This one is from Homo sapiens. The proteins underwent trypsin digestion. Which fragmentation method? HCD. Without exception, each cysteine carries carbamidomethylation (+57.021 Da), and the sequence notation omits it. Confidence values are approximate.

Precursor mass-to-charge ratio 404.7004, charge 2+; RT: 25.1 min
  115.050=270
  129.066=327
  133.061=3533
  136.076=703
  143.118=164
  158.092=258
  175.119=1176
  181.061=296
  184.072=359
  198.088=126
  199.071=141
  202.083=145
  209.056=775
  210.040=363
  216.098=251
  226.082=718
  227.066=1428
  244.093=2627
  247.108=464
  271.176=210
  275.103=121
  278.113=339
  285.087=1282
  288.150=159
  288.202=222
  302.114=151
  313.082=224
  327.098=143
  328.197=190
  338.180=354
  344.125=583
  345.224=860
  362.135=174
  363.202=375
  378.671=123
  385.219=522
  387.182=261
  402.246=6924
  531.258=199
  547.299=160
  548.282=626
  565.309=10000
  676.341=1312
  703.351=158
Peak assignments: y5 565.309 | y4 402.246 | b2 244.093 | b2-NH3 227.066 | y6-NH3 676.341 | y1 175.119 | y3 345.224 | b2-H2O 226.082 | immonium Y 136.076 | y5-NH3 548.282 | y4-NH3 385.219 | internal YGG 278.113 | internal GG 115.050 | y1-NH3 158.092 | a2 216.098 | y2 288.202 | y2-NH3 271.176 | y3-NH3 328.197
Possible identities:
1. DQYGGIR, 0.99
Molecular formula: C34H53N11O12 | Monoisotopic mass: 807.3875 Da | Error: -1.6 ppm | Cleavages seen: 5 of 6 | Protein's organism: Homo sapiens | Observed mass: 807.386 Da | Order not fixed by the main ion series: D1-Q2